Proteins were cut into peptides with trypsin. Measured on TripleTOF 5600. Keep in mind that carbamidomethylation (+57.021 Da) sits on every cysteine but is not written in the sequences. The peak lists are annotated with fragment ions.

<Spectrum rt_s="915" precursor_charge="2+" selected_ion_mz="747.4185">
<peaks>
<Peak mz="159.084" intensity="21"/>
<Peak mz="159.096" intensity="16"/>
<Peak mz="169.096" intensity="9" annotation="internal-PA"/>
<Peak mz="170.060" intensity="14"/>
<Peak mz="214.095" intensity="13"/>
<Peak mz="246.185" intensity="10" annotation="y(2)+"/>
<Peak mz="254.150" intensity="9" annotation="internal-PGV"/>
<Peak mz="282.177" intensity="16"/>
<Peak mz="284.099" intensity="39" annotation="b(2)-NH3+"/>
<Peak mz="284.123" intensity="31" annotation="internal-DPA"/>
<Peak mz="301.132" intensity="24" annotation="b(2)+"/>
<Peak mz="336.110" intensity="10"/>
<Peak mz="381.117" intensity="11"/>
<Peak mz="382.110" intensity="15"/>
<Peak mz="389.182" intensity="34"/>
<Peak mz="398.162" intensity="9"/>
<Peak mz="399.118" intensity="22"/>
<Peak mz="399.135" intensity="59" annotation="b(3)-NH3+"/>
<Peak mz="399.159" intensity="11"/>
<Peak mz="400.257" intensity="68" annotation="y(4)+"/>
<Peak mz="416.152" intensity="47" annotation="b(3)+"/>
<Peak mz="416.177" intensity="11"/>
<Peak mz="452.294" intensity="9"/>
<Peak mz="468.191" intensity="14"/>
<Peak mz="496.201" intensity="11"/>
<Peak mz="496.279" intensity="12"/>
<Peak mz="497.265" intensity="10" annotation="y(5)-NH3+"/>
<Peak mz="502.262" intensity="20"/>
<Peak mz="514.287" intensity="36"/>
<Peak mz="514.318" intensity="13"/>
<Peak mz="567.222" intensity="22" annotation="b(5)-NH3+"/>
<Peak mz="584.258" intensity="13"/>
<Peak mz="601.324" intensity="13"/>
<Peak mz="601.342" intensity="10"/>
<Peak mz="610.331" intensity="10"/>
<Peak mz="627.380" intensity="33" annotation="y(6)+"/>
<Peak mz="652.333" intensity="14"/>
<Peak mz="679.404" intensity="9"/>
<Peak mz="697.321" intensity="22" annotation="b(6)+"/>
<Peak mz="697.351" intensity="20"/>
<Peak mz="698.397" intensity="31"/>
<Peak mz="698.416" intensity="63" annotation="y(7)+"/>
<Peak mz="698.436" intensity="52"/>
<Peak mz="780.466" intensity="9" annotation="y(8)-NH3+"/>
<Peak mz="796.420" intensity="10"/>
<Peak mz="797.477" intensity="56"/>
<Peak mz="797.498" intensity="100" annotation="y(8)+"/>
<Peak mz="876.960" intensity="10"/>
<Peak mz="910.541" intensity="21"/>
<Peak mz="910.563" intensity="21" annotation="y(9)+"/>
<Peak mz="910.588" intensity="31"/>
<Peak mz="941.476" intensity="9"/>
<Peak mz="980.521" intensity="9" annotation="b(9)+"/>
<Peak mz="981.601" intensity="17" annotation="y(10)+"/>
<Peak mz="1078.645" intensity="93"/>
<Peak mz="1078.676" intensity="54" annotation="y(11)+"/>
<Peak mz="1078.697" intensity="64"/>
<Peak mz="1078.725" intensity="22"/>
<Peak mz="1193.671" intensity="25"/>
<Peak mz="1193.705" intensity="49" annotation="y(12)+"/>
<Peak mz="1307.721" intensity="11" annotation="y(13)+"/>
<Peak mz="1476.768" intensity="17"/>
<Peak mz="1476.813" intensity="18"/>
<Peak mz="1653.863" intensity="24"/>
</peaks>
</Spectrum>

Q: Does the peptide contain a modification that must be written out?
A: None to report.

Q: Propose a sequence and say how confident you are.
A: WNDPAIVALNPGVK (high)